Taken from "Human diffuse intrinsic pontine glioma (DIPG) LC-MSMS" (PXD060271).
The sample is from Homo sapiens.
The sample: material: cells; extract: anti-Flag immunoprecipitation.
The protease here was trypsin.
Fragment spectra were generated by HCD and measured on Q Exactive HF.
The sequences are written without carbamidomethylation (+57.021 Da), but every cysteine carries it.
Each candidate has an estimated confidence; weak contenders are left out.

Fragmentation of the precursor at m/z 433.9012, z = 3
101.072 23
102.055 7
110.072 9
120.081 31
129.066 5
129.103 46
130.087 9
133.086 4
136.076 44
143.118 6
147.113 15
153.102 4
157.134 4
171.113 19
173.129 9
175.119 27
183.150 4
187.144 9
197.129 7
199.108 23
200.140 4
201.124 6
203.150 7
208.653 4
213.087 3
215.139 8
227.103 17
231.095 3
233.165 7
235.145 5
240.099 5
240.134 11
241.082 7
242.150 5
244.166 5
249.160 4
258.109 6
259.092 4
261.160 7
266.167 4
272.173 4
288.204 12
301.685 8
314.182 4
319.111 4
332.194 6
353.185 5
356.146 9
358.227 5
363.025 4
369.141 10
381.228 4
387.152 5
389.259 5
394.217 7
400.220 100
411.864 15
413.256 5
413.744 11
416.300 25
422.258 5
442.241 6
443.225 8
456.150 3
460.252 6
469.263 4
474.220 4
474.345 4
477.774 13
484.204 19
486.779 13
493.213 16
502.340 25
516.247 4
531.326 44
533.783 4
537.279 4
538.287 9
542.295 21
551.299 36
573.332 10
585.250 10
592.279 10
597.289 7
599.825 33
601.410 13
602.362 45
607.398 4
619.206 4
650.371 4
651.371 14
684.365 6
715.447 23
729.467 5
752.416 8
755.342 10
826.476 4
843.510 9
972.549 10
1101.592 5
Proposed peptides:
1) TPEEQLADKLR (confidence 99%)
Modified residues: none | Theoretical neutral mass: 1298.6830 Da | Bonds covered: 10 of 10 | Source protein: Eukaryotic translation initiation factor 3 subunit J (EIF3J, O75822) | Position in protein: 109-119 | Precursor neutral mass: 1298.682 Da | Order not shown by the fragments: none
Ions assigned: 175.119: y1, 288.204: y2, 416.300: y3, 208.653: y3^2, 531.326: y4, 266.167: y4^2, 602.362: y5, 301.685: y5^2, 715.447: y6, 358.227: y6^2, 843.510: y7, 422.258: y7^2, 972.549: y8, 486.779: y8^2, 1101.592: y9, 551.299: y9^2, 599.825: y10^2, 400.220: y10^3, 199.108: b2, 585.250: b5, 200.140: y3-NH3^2, 826.476: y7-NH3, 413.256: y7-H2O^2, 413.744: y7-NH3^2, 477.774: y8-H2O^2, 542.295: y9-H2O^2, 171.113: a2, 356.146: int(PEE), 369.141: int(EEQ-H2O), 387.152: int(EEQ), 484.204: int(PEEQ), 597.289: int(PEEQL), 101.072: imm. Q, 102.055: imm. E